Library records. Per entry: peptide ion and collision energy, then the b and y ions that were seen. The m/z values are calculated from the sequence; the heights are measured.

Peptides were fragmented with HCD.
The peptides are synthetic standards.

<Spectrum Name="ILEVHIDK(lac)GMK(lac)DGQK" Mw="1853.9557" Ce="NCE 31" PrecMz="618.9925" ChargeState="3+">
<mzs>138.089 147.113 224.114 227.175 275.171 324.172 332.193 356.218 389.692 418.203 447.220 455.286 510.790 575.774 592.345 632.316 647.336 700.846 705.429 750.380 762.392 778.376 814.901 820.456 835.398 871.443 1020.572 1035.514 1077.594 1150.541 1208.634 1263.625 1400.684 1499.752</mzs>
<intensities>1 37 1 49 6 2 53 8 6 1 39 1 2 5 19 1 36 74 3 27 1 15 86 3 48 100 1 66 11 53 2 31 5 2</intensities>
<label>"y2++" "y1" "y4++" "b2" "y2" "y5++" "y3" "b3" "y6++" "y7++" "y4" "b4" "b8++" "y9++" "b5" "y10++" "y5" "y11++" "b6" "y12++" "b12++" "y6" "y13++" "b7" "y7" "y14++" "b8" "y8" "b9" "y9" "b10" "y10" "y11" "y12"</label>
</Spectrum>

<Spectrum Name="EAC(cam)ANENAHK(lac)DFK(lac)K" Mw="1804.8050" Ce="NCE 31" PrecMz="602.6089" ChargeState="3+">
<mzs>147.113 201.087 347.229 473.753 494.297 509.272 566.293 609.324 630.815 675.240 687.836 723.355 809.440 860.320 946.499 1017.536 1131.579 1260.622 1374.665</mzs>
<intensities>57 24 37 11 32 20 31 31 29 1 97 100 36 1 41 14 15 8 4</intensities>
<label>"y1" "b2" "y2" "y6++" "y3" "y7++" "y8++" "y4" "y9++" "b6" "y10++" "y11++" "y5" "b8" "y6" "y7" "y8" "y9" "y10"</label>
</Spectrum>

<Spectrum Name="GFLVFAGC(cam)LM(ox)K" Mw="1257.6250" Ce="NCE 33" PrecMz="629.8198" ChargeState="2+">
<mzs>147.113 205.097 294.148 318.181 407.232 417.250 624.284</mzs>
<intensities>55 80 26 100 12 16 9</intensities>
<label>"y1" "b2" "y2" "b3" "y3" "b4" "y5"</label>
</Spectrum>

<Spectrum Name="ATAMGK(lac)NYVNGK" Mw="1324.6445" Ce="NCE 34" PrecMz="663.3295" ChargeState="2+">
<mzs>147.113 173.092 204.134 244.129 318.177 417.246 447.738 476.248 541.769 577.287 580.309 590.277 632.307 694.352 894.468 909.413 951.489 1082.530 1153.567</mzs>
<intensities>9 23 33 22 68 25 3 3 8 3 22 1 2 39 13 1 100 37 24</intensities>
<label>"y1" "b2" "y2" "b3" "y3" "y4" "y7++" "y8++" "y9++" "y10++" "y5" "b11++" "b6" "y6" "y7" "b8" "y8" "y9" "y10"</label>
</Spectrum>

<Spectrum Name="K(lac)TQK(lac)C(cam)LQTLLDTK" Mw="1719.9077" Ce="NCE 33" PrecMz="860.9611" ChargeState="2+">
<mzs>147.113 248.160 302.171 363.187 430.230 476.271 589.356 630.346 690.403 818.462 931.546</mzs>
<intensities>57 100 51 74 54 60 38 17 60 66 47</intensities>
<label>"y1" "y2" "b2" "y3" "b3" "y4" "y5" "b4" "y6" "y7" "y8"</label>
</Spectrum>

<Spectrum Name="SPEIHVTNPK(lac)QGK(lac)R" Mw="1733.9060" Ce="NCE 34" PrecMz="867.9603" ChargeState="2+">
<mzs>175.119 185.092 314.135 427.219 432.257 564.278 654.855 663.346 711.397 857.484 878.437 971.527 1072.575 1171.643 1308.702 1421.786 1550.828</mzs>
<intensities>17 14 57 18 8 25 20 20 11 48 10 23 100 65 52 6 6</intensities>
<label>"y1" "b2" "b3" "b4" "y3" "b5" "y10++" "b6" "y11++" "y6" "b8" "y7" "y8" "y9" "y10" "y11" "y12"</label>
</Spectrum>

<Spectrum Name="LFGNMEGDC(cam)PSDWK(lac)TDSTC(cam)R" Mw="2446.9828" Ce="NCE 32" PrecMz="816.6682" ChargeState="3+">
<mzs>175.119 261.160 318.181 432.224 563.265 692.307 712.809 749.329 850.338 864.356 939.420 1240.526</mzs>
<intensities>100 48 30 56 98 20 1 17 22 27 5 2</intensities>
<label>"y1" "b2" "b3" "b4" "b5" "b6" "y11++" "b7" "y13++" "b8" "y7" "y9"</label>
</Spectrum>

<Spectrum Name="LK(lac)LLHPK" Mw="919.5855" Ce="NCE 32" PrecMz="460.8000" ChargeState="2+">
<mzs>147.113 244.166 247.658 304.200 314.207 387.747 427.292 494.309 540.376 607.393 677.434 774.487</mzs>
<intensities>47 100 6 10 11 1 3 47 1 100 19 1</intensities>
<label>"y1" "y2" "y4++" "y5++" "b2" "b6++" "b3" "y4" "b4" "y5" "b5" "b6"</label>
</Spectrum>

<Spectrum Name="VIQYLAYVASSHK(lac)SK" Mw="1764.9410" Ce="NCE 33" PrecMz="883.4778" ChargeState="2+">
<mzs>147.113 213.160 234.145 341.218 434.261 458.248 504.282 539.780 571.320 617.366 631.841 658.352 688.403 713.372 745.384 777.402 816.421 851.466 915.489 1078.553 1149.590 1262.674 1425.737 1553.796</mzs>
<intensities>6 23 7 74 16 4 30 2 20 8 3 15 8 1 32 5 67 8 47 73 100 48 41 9</intensities>
<label>"y1" "b2" "y2" "b3" "y3" "y8++" "b4" "y9++" "y4" "b5" "y11++" "y5" "b6" "y12++" "y6" "y13++" "y7" "b7" "y8" "y9" "y10" "y11" "y12" "y13"</label>
</Spectrum>

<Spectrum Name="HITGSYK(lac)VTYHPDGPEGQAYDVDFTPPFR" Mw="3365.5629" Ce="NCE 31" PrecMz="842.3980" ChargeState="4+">
<mzs>175.119 251.150 258.650 322.187 330.161 352.198 382.708 409.219 419.240 430.219 516.293 530.277 617.341 618.960 659.315 680.338 704.332 764.409 797.029 814.889 830.052 836.720 859.431 879.436 898.418 927.936 956.447 958.499 978.504 1020.477 1039.481 1055.995 1059.547 1072.987 1093.531 1137.527 1195.040 1205.043 1222.610 1244.574 1256.595 1359.669 1426.146 1456.722 1628.770</mzs>
<intensities>81 49 17 7 5 6 2 6 9 16 100 19 55 3 12 7 18 39 4 20 4 10 11 64 2 11 3 28 20 41 6 32 1 7 41 2 2 1 6 8 8 14 4 6 1</intensities>
<label>"y1" "b2" "y4++" "y2" "b6++" "b3" "y6++" "b4" "y3" "b7++" "y4" "b9++" "y5" "b16+++" "b6" "b11++" "b19+++" "y6" "b21+++" "b14++" "b22+++" "y22+++" "b7" "y7" "y16++" "b16++" "b17++" "b8" "y8" "b18++" "y27+++" "b19++" "b9" "y19++" "y9" "b20++" "b21++" "y21++" "b10" "b22++" "y10" "b11" "b25++" "b12" "b14"</label>
</Spectrum>

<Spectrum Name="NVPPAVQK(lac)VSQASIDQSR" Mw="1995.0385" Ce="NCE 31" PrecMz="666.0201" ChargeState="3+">
<mzs>175.119 214.119 262.151 311.171 353.180 390.210 496.244 505.237 578.330 618.321 646.354 705.353 706.388 746.412 776.390 843.444 891.971 904.448 906.504 991.480 1005.573 1090.549 1220.663 1290.665</mzs>
<intensities>100 67 23 10 1 32 7 35 6 20 1 77 4 6 77 30 52 14 5 23 1 13 8 13</intensities>
<label>"y1" "b2" "y2" "b3" "y6++" "y3" "y9++" "y4" "b6" "y5" "b12++" "y6" "b7" "b14++" "y7" "y15++" "y16++" "y8" "b8" "y9" "b9" "y10" "b11" "y11"</label>
</Spectrum>

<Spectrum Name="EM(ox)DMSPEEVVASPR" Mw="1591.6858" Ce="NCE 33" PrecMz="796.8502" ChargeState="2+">
<mzs>175.119 272.172 277.085 359.204 392.112 430.241 492.261 529.309 628.378 757.420 886.463 983.516 1070.548 1201.588 1316.615</mzs>
<intensities>29 13 7 10 12 14 12 15 11 9 5 100 53 10 25</intensities>
<label>"y1" "y2" "b2" "y3" "b3" "y4" "y9++" "y5" "y6" "y7" "y8" "y9" "y10" "y11" "y12"</label>
</Spectrum>

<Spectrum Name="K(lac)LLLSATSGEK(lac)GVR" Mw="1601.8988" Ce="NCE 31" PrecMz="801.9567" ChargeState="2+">
<mzs>175.119 274.187 314.207 331.209 427.292 531.325 540.376 627.408 660.367 665.367 698.445 717.389 799.492 804.421 905.469 976.506 1063.538 1176.622 1289.706 1402.790</mzs>
<intensities>96 1 100 6 78 8 10 1 1 2 2 10 1 62 51 49 77 66 49 5</intensities>
<label>"y1" "y2" "b2" "y3" "b3" "y4" "b4" "b5" "y5" "b12++" "b6" "y6" "b7" "y7" "y8" "y9" "y10" "y11" "y12" "y13"</label>
</Spectrum>

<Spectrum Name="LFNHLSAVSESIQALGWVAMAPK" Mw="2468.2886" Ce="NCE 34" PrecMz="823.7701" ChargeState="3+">
<mzs>147.113 244.166 261.160 315.203 375.203 446.243 517.280 616.349 625.346 712.378 749.388 859.449 882.483 972.534 979.524 1043.571 1098.558 1171.629 1185.590</mzs>
<intensities>43 100 21 48 18 27 43 25 33 21 29 85 86 40 61 52 18 29 40</intensities>
<label>"y1" "y2" "b2" "y3" "b3" "y4" "y5" "y6" "b5" "b6" "b14++" "y8" "b8" "y9" "y19++" "y10" "b10" "y11" "b11"</label>
</Spectrum>